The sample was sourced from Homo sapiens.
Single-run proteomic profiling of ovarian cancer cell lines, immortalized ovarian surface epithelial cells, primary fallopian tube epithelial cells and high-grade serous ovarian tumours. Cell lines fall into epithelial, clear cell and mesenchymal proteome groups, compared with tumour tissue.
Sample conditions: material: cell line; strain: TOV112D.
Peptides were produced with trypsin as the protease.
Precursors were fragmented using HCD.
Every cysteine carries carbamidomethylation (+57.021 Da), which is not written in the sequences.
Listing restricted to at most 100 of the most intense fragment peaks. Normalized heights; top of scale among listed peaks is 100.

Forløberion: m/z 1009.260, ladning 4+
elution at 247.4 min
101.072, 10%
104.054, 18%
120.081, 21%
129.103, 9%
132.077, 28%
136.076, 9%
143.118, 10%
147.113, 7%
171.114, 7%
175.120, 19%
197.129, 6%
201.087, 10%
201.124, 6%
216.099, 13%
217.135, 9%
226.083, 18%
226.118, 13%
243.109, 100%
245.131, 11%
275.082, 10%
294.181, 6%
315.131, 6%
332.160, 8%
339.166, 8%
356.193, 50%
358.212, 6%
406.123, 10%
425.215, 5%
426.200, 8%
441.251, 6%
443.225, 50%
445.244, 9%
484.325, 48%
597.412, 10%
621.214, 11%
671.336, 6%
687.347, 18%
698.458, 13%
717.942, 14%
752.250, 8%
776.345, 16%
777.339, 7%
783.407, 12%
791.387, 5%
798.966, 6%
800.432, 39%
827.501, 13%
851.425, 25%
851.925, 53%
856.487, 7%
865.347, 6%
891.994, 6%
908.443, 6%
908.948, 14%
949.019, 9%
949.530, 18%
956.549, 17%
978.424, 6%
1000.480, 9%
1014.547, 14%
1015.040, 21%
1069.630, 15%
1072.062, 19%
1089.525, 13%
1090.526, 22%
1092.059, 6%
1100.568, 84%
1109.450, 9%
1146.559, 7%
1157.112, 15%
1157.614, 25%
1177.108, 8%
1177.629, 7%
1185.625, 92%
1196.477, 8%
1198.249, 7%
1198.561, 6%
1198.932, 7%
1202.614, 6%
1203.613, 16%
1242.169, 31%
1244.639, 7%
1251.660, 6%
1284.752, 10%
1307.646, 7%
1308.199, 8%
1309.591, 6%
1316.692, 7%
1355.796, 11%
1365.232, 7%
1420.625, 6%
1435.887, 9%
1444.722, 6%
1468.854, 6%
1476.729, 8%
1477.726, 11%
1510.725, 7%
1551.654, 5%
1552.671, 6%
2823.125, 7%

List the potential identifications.
NQISPFISQMCNMLGLGDMNADQLASKLEETLPVIR - almost certain

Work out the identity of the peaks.
- 243.109: b2
- 1185.625: y22++
- 1100.568: y20++
- 356.193: b3
- 443.225: b4
- 484.325: y4
- 800.432: b7
- 1242.169: y23++
- 1157.614: y21++ iso1
- 120.081: imm. F
- 1072.062: y19++
- 175.120: y1
- 226.083: b2-NH3
- 687.347: b6
- 104.054: imm. M
- 956.549: y8
- 1157.112: y21++
- 1069.630: y9
- 1014.547: y18++
- 216.099: internal SQ
- 827.501: y7
- 698.458: y6
- 783.407: b7-NH3
- 245.131: internal PF
- 1355.796: y12
- 1284.752: y11
- 406.123: internal MCN
- 143.118: internal LG-CO
- 275.082: internal CN
- 597.412: y5
- 101.072: imm. Q
- 217.135: internal PF-CO
- 949.019: y17++
- 445.244: internal ISPF
- 339.166: b3-NH3
- 1177.108: y22-NH3++
- 332.160: internal SPF
- 426.200: b4-NH3
- 856.487: y15++
- 171.114: internal LG
- 1146.559: b10
- 891.994: y16++
- 201.124: internal IS
- 1420.625: b12
- 1444.722: y26++
- 315.131: internal ADQ
- 1092.059: y20-NH3++
- 798.966: y14++
- 197.129: internal PV
- 358.212: internal PFI
- 425.215: b4-H2O

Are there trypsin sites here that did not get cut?
The enzyme failed to cut after K27, giving a count of 1.

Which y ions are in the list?
y1, y4, y5, y6, y7, y8, y9, y11, y12, y14, y15, y16, y17, y18, y19, y20, y21, y22, y23 and y26.